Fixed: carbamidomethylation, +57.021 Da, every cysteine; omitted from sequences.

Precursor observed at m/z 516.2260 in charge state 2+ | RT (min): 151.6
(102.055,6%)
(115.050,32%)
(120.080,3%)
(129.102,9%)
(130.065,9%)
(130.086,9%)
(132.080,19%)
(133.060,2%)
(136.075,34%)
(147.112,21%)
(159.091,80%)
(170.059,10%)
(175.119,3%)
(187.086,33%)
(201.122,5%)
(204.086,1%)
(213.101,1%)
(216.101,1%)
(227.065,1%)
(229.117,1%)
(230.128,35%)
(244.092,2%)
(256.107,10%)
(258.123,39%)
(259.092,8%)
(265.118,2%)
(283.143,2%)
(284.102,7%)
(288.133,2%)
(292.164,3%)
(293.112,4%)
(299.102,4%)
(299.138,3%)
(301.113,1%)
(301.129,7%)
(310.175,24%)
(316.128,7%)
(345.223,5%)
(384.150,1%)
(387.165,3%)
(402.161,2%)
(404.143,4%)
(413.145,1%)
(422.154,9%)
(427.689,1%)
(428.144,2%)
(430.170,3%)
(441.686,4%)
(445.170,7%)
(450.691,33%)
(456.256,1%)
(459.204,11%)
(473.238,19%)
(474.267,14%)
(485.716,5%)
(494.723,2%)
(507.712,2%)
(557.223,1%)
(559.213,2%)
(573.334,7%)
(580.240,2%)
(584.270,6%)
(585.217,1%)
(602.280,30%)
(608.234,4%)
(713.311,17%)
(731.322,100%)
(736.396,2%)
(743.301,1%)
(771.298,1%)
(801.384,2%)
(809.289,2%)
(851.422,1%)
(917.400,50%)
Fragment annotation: 102.055 (immonium E), 115.050 (b1), 129.102 (y1-H2O), 130.086 (y1-NH3), 136.075 (immonium Y), 147.112 (y1), 159.091 (immonium W), 259.092 (internal EE), 265.118 (internal EY-CO), 288.133 (internal WE-CO), 292.164 (y2-H2O), 293.112 (internal EY), 301.129 (b2), 310.175 (y2), 316.128 (internal WE), 404.143 (internal EEY-H2O), 422.154 (internal EEY), 430.170 (b3), 445.170 (internal WEE), 450.691 (y6-NH3²⁺), 459.204 (y6²⁺), 473.238 (y3), 507.712 (prec-NH3²⁺), 559.213 (b4), 584.270 (y4-H2O), 585.217 (internal EEYY), 602.280 (y4), 608.234 (internal WEEY), 713.311 (y5-H2O), 731.322 (y5), 917.400 (y6)
Hits: {"[Carbamyl]-AWEEYYK": "very high"}
PTMs: carbamylation on the N-terminus | Molecular formula: C49H62N10O15 | Calculated mass: 1030.4396 Da | Bond coverage: 6 of 6 | Neutral mass: 1030.437 Da | Stretches of unproven order: none

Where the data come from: Sample from Homo sapiens. Digestion of the proteins employed trypsin. The technique used to fragment the peptides was HCD.